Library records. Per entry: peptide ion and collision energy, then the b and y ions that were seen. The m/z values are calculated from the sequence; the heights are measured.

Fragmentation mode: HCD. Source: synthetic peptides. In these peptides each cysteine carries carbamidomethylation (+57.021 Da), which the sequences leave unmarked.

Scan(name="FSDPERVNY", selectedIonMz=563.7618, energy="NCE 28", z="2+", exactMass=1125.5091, ms2=[
    (182.081,80,"y1"),
    (235.108,200,"b2"),
    (296.124,40,"y2"),
    (350.135,140,"b3"),
    (389.198,210,"y6^2"),
    (446.712,50,"y7^2"),
    (473.225,40,"b8^2"),
    (551.294,40,"y4"),
    (680.336,50,"y5"),
    (732.331,40,"b6"),
    (777.389,999,"y6"),
    (831.400,70,"b7"),
    (892.416,440,"y7"),
    (945.442,80,"b8"),
    (979.448,280,"y8")
])

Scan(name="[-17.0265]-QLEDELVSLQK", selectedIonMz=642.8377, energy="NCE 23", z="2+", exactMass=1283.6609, ms2=[
    (147.113,130,"y1"),
    (225.123,80,"b2"),
    (275.171,110,"y2"),
    (354.166,80,"b3"),
    (388.255,80,"y3"),
    (469.193,230,"b4"),
    (475.287,999,"y4"),
    (530.780,40,"y9^2"),
    (574.356,470,"y5"),
    (598.235,519,"b5"),
    (687.440,360,"y6"),
    (711.320,400,"b6"),
    (810.388,160,"b7"),
    (816.483,100,"y7"),
    (897.420,20,"b8"),
    (931.509,180,"y8"),
    (1060.552,10,"y9")
])

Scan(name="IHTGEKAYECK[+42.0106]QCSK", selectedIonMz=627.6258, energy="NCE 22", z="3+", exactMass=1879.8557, ms2=[
    (251.150,310,"b2"),
    (352.198,40,"b3"),
    (515.254,20,"b9^2"),
    (572.742,20,"y8^2"),
    (595.269,20,"b10^2"),
    (692.340,20,"y5"),
    (765.340,140,"y12^2"),
    (815.864,999,"y13^2"),
    (852.370,30,"y6"),
    (884.393,20,"y14^2")
])

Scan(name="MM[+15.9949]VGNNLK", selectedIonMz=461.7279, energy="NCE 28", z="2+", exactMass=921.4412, ms2=[
    (147.113,70,"y1"),
    (260.197,30,"y2"),
    (279.083,380,"b2"),
    (374.240,30,"y3"),
    (378.152,80,"b3"),
    (396.208,180,"y7^2"),
    (488.283,30,"y4"),
    (545.304,470,"y5"),
    (644.373,999,"y6"),
    (663.259,30,"b6"),
    (776.343,10,"b7"),
    (791.408,260,"y7")
])

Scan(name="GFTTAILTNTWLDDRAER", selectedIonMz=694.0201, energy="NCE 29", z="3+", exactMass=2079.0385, ms2=[
    (175.119,70,"y1"),
    (205.097,180,"b2"),
    (266.154,20,"y4^2"),
    (306.145,90,"b3"),
    (323.667,40,"y5^2"),
    (375.199,10,"y3"),
    (381.180,10,"y6^2"),
    (478.230,40,"b5"),
    (530.762,40,"y8^2"),
    (531.300,90,"y4"),
    (581.286,10,"y9^2"),
    (591.314,10,"b6"),
    (638.307,110,"y10^2"),
    (646.327,70,"y5"),
    (688.831,500,"y11^2"),
    (745.373,879,"y12^2"),
    (801.915,999,"y13^2"),
    (837.434,679,"y14^2"),
    (887.958,480,"y15^2"),
    (888.949,120,"b16^2"),
    (938.482,350,"y16^2")
])